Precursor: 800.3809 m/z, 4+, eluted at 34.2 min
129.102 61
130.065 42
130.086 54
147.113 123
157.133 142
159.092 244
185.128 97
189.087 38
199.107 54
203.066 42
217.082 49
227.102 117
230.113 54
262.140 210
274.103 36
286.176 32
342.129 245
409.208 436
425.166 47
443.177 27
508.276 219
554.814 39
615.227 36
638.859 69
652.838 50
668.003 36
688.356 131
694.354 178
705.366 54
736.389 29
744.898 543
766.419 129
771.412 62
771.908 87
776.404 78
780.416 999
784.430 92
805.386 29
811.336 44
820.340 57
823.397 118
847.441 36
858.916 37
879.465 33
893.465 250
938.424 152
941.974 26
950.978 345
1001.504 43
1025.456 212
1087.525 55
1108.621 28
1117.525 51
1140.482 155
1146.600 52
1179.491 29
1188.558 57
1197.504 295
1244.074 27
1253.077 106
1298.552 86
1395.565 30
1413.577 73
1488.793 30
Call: AITQGNKAPARPAPDAPEDTGDSDEWVFDK (prob. 99%)
Formula: C138H208N38O50 | Error: +1.4 ppm | Backbone bonds with an ion: 19 of 29 | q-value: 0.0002 | From protein: Myosin-binding protein C, cardiac-type (MYBPC3, Q14896) | Neutral mass: 3197.494 Da | Residues the ladder does not order: A1-I2, Q4-A8, P9-R11, P12-A13, P14-D15, P17-E18
Assignments: 129.10 [y1-18]; 130.09 [y1-17]; 147.11 [y1]; 157.13 [a2]; 159.09 [Imm-W]; 185.13 [b2]; 189.09 [int DT-28]; 199.11 [int PE-28]; 203.07 [int DS]; 217.08 [int DT]; 227.10 [int PE]; 230.11 [int TQ]; 262.14 [y2]; 274.10 [int DTG]; 286.18 [b3]; 342.13 [int PED]; 409.21 [y3]; 443.18 [int PEDT]; 508.28 [y4]; 554.81 [b11(2+)]; 615.23 [int PEDTGD]; 638.86 [b13(2+)]; 668.00 [b20(3+)]; 694.35 [y5]; 736.39 [b15-17(2+)]; 744.90 [b15(2+)]; 766.42 [b8-18]; 771.41 [b16-18(2+)]; 771.91 [b16-17(2+)]; 780.42 [b16(2+)]; 784.43 [b8]; 805.39 [y6-18]; 811.34 [y14-18(2+)]; 820.34 [y14(2+)]; 823.40 [y6]; 893.47 [b18(2+)]; 938.42 [y7]; 941.97 [b19-18(2+)]; 950.98 [b19(2+)]; 1001.50 [b20(2+)]; 1025.46 [y8]; 1087.53 [b22(2+)]; 1108.62 [b11]; 1140.48 [y9]; 1179.49 [y10-18]; 1188.56 [b24(2+)]; 1197.50 [y10]; 1244.07 [b25-18(2+)]; 1253.08 [b25(2+)]; 1298.55 [y11]; 1395.57 [y12-18]; 1413.58 [y12]; 1488.79 [b15]

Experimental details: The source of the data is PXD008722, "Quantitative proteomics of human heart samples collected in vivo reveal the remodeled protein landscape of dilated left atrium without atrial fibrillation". Species sampled: Homo sapiens. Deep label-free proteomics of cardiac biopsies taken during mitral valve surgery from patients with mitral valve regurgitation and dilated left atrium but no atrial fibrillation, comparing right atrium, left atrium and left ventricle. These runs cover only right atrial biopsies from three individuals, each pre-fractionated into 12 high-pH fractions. Conditions of this sample: material: right atrium biopsy; clinical group: mitral valve regurgitation; fraction: 7. Protease used: trypsin. Note that the data were acquired on Q Exactive with HCD fragmentation.